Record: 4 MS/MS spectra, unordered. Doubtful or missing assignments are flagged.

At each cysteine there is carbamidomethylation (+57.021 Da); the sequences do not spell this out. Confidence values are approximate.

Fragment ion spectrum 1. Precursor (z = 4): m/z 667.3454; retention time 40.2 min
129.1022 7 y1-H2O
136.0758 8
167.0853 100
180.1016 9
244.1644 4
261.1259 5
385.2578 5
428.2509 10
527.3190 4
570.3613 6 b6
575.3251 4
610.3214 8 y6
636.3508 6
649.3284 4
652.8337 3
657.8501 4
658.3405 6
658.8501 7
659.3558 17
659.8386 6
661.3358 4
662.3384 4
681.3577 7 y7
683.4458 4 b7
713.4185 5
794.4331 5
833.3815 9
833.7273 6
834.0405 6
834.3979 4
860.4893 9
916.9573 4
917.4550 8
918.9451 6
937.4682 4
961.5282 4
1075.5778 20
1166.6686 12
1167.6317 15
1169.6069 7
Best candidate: KGAIVTISSGSCCKPTPQLAAFSASK
Posterior probability: 0.60
Alternative assignments: none of these (confidence 0.40)

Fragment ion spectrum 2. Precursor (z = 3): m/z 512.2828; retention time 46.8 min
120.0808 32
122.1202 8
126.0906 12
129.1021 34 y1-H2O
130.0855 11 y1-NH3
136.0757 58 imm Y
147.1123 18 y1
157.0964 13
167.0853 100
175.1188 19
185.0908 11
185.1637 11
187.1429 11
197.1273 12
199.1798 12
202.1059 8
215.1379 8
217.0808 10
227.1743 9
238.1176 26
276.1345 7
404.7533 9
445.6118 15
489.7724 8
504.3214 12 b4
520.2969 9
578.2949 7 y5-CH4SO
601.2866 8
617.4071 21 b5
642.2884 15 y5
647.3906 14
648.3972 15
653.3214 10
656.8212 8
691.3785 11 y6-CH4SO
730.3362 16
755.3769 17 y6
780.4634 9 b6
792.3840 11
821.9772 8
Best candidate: KLVYLYLM[Oxidation]NYAK
Posterior probability: 0.90
Alternative assignments: nothing close

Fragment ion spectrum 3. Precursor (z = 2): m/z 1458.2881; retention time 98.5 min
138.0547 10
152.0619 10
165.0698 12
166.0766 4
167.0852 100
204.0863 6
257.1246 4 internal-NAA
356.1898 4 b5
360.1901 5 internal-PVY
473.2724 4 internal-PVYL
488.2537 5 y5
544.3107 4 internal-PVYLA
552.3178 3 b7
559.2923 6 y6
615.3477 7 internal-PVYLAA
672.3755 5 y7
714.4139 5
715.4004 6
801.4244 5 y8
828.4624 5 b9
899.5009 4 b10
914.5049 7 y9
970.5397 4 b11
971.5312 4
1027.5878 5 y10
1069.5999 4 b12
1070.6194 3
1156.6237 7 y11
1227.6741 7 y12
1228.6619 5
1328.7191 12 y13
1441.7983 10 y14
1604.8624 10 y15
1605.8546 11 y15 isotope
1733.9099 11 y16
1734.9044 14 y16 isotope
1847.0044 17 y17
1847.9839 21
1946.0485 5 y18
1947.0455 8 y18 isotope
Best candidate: VGAGAPVYLAAVLEYLTAEILELAGNAAR
Posterior probability: 0.99
Alternative assignments: nothing close

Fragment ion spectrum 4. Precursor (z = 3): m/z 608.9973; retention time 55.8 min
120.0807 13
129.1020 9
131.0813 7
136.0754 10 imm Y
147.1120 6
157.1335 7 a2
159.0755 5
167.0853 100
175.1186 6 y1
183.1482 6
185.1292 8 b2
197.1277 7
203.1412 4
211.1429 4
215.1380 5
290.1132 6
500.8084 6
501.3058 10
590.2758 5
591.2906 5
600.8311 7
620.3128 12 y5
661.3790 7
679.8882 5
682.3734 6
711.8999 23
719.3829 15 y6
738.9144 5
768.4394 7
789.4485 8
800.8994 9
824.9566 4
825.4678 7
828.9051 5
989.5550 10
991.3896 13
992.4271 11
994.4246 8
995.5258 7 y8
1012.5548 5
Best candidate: AIIASNIM[Oxidation]YIVGQYPR
Posterior probability: 0.90
Alternative assignments: nothing close

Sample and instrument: Origin (species): Homo sapiens. Photo-affinity labeling with fully functionalized diazirine tags was used to compare the proteins captured by different tags and probes in human cells. Labeled proteins were enriched on streptavidin and quantified by TMT 10-plex proteomics. Enzyme used for proteolysis: trypsin. Spectra were recorded on Orbitrap Fusion Lumos using HCD fragmentation.